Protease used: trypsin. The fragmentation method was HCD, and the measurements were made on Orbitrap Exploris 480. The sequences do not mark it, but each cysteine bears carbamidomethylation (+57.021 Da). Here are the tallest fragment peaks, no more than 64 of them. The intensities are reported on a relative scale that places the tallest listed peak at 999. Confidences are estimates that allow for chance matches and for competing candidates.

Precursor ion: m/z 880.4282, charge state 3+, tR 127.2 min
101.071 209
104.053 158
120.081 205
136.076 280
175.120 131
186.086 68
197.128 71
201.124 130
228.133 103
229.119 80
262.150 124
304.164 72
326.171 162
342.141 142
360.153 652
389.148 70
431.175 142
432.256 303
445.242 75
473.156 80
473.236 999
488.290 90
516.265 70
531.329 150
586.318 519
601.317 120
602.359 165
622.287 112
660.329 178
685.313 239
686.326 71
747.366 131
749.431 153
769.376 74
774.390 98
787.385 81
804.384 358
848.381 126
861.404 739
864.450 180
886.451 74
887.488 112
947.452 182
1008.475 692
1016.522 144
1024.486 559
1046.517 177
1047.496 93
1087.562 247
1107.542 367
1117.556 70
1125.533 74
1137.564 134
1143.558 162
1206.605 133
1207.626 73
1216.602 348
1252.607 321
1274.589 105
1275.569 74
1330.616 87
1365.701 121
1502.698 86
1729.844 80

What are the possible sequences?
ITSEGLGEVQEMIDICDFAVGLSR, 99%

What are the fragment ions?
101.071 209 imm. Q
104.053 158 imm. M
120.081 205 imm. F
136.076 280 none
175.120 131 y1
186.086 68 none
197.128 71 b2-H2O
201.124 130 none
228.133 103 int(GLG)
229.119 80 none
262.150 124 y2
304.164 72 none
326.171 162 none
342.141 142 none
360.153 652 none
389.148 70 int(QEM)
431.175 142 none
432.256 303 y4
445.242 75 none
473.156 80 none
473.236 999 none
488.290 90 none
516.265 70 none
531.329 150 y5
586.318 519 none
601.317 120 b6
602.359 165 y6
622.287 112 none
660.329 178 none
685.313 239 none
686.326 71 none
747.366 131 none
749.431 153 y7
769.376 74 b8-H2O
774.390 98 none
787.385 81 b8
804.384 358 y14-H2O 2+
848.381 126 none
861.404 739 none
864.450 180 y8
886.451 74 b9
887.488 112 none
947.452 182 none
1008.475 692 none
1016.522 144 none
1024.486 559 y9
1046.517 177 none
1047.496 93 none
1087.562 247 none
1107.542 367 none
1117.556 70 none
1125.533 74 b11-H2O
1137.564 134 y10
1143.558 162 b11
1206.605 133 none
1207.626 73 none
1216.602 348 none
1252.607 321 y11
1274.589 105 b12
1275.569 74 none
1330.616 87 none
1365.701 121 y12
1502.698 86 b14
1729.844 80 none
Probably mixed in: LSDDIEAEIEDLLER, 2+, precursor 880.43. Ions: 201.124 = b2; 304.164 = y2; 431.175 = b4; 887.488 = y7; 1016.522 = y8; 1087.562 = y9; 1216.602 = y10